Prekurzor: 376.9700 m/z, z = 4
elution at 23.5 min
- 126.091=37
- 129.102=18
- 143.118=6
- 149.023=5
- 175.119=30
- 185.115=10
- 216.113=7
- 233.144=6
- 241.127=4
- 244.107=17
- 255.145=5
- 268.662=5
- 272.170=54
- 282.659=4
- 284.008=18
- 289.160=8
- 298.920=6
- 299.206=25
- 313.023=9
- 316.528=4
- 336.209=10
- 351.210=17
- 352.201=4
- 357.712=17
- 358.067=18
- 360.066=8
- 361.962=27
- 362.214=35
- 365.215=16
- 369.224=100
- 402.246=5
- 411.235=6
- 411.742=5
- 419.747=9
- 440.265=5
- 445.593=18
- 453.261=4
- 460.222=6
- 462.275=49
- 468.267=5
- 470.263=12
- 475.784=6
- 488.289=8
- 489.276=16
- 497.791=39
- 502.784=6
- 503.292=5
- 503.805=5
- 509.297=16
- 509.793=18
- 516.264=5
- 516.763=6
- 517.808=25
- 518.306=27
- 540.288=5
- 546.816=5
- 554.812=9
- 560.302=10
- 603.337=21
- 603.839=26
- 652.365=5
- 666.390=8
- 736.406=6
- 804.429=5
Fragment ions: 175.119: y1; 272.170: y2; 369.224: y3; 185.115: y3^2; 666.390: y6; 462.275: y8^2; 497.791: y9^2; 554.812: y10^2; 603.337: y11^2; 518.306: b9^2; 255.145: y2-17; 351.210: y3-18; 352.201: y3-17; 489.276: y9-17^2; 411.235: b7-18^2; 509.297: b9-18^2; 509.793: b9-17^2; 540.288: int PNATR; 603.839: y11^2 13C
Assignment: (+43.01)-KKPNATRPVTPPR
How sure: probable
PTMs: carbamylation on the N-terminus | Mass error: -8.3 ppm | Intensity explained: 49% | Precursor neutral mass: 1503.851 Da | Residues the ladder does not order: K1-K2, T6-R7, P8-V9

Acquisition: Sample species: Homo sapiens. The digestion used trypsin. Fragmentation = HCD.